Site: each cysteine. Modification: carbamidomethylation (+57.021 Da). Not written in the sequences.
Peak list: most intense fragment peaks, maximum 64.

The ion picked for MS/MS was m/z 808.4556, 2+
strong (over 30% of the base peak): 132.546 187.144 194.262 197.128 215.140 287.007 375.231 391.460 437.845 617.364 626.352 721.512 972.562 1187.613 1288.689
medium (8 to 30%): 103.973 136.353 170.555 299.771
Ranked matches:
1. LTITSQNLQLESLR: 90%
Modified residues: none; Elemental formula: C69H122N20O24; Theoretical neutral mass: 1614.8941 Da; Share of listed intensity explained: 40%; Backbone bonds with an ion: 3 of 13; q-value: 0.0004; Observed mass: 1614.897 Da; Order not shown by the fragments: L1-T2, T4-Q9, L10-R14
Fragment ions:
a2 187.144
b2-H2O 197.128
b2 215.140
y5 617.364
b6-H2O 626.352
y11 1288.689

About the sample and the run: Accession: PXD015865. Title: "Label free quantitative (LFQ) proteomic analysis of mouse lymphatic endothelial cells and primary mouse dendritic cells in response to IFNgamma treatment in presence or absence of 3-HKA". Sample organism: Mus musculus. Cell lysates separated by 1D SDS-PAGE, 8 gel bands per lane, in-gel reduction, alkylation and trypsin/Lys-C/GluC digestion, C18 desalting; nanoLC 120 min gradient, Q Exactive HF, DDA, positive mode. Sample details: extract: total cell lysate, 1D gel bands. The digest was prepared with trypsin.